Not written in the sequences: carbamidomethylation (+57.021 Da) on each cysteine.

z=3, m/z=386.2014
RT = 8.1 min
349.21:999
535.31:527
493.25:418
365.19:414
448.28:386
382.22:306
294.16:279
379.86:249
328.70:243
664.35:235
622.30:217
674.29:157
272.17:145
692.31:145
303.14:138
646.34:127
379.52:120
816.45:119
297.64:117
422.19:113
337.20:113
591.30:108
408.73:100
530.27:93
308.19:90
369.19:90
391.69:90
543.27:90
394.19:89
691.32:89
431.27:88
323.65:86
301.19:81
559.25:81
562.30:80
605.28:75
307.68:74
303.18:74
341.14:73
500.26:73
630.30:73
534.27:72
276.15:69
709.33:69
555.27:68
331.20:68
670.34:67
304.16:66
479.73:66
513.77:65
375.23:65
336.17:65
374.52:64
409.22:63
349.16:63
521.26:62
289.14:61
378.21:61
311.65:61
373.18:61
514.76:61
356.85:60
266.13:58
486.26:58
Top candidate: VHGAQESVTTK (good, 90%)
Modifications: none; Chemical formula: C48H81N15O18; Monoisotopic mass: 1155.5884 Da; Intensity explained: 51%; Precursor neutral mass: 1155.582 Da
Ion assignments: 349.21 -> y_3; 448.28 -> y_4; 535.31 -> y_5; 664.35 -> y_6; 294.16 -> b_3; 365.19 -> b_4; 493.25 -> b_5; 622.30 -> b_6; 311.65 -> b_6++; 709.33 -> b_7; 331.20 -> y_3-H2O; 646.34 -> y_6-H2O; 303.14 -> b_6-NH3++; 691.32 -> b_7-H2O; 692.31 -> b_7-NH3; 337.20 -> a_4; 266.13 -> HGA internal; 394.19 -> HGAQ internal

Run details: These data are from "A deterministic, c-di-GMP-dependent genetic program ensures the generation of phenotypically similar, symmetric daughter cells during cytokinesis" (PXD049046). Source organism: Myxococcus xanthus. Recorded for this sample: material: cells; treatment: biotin 100 µM and cephalexin 35 µg/ml; time: 4 h; medium: 1% CTT liquid medium; extract: streptavidin enrichment of biotinylated proteins, on-bead tryptic digest. Digestion enzyme: trypsin. The mass spectrometer used was Orbitrap Exploris 480, with HCD as the fragmentation method.